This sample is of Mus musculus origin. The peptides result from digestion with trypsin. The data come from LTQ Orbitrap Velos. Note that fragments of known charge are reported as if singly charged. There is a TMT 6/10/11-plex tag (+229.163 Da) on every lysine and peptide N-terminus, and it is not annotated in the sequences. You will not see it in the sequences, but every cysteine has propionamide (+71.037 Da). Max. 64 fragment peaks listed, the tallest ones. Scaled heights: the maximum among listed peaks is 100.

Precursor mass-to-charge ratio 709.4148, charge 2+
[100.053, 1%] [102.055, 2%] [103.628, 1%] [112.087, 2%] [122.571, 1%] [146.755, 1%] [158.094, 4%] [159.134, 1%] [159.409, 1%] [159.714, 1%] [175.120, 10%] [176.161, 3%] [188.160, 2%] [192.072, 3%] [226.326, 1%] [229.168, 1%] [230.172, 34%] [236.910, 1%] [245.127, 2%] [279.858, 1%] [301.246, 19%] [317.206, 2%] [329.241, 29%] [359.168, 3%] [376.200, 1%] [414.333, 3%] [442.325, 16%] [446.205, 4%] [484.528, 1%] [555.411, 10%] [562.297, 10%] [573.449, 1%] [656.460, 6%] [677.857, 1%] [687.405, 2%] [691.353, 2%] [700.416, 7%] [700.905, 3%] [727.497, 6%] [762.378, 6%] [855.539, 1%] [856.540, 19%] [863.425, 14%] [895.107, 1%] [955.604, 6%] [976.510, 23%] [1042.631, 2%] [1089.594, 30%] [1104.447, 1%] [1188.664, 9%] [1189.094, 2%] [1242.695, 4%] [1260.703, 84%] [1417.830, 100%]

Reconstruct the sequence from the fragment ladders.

Precursor record: m/z 709.4148 | charge 2+ | neutral mass 1416.815 Da.

y ions, from the C-terminus, starting at water plus a proton (19.018):
y1 175.120: +156.102 = R
y ion 376.200: +201.080 = a gap (could be N + S, in either order)
y ion 562.297: +186.097 = a gap (could be W, or S + V, in either order)
y ion 762.378: +200.081 = a gap (could be A + E, in either order)
y ion 863.425: +101.047 = T
y ion 976.510: +113.085 = L/I
y ion 1089.594: +113.084 = L/I
Delta (MH+ - last y): 328.23 = V with the terminal +229.16

b ladder (N-terminus first), start = proton (1.007):
b1 329.241: +328.234 = V with the terminal +229.16
b2 442.325: +113.084 = L/I
b3 555.411: +113.086 = L/I
b4 656.460: +101.049 = T
b5 727.497: +71.037 = A
b6 856.540: +129.043 = E
b7 955.604: +99.064 = V
b8 1042.631: +87.027 = S

These singly charged ions give only part of the sequence: VLLTAEVS{201.080}R. Each L may be isoleucine.

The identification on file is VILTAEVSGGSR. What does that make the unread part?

GGS weighs 201.075, for the gap of 201.080.
The peptide's calculated mass is 1416.814 Da.

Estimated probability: 99%
Assigned peaks: p+ 1417.830, cleaved tag 230.172, y11+ 1089.594, b1+ 329.241, y10+ 976.510, a1+ 301.246, b6+ 856.540, b2+ 442.325, y9+ 863.425, y1+ 175.120, y6+ 562.297, b3+ 555.411, p-H2O++ 700.416, y8+ 762.378, b5+ 727.497, b4+ 656.460, b7+ 955.604, y1-NH3+ 158.094, y5-NH3+ 446.205, y4-NH3+ 359.168, a2+ 414.333, p-NH3++ 700.905, Imm-E 102.055, y2-NH3+ 245.127, Imm-R-NH3 112.087, b8+ 1042.631, y4+ 376.200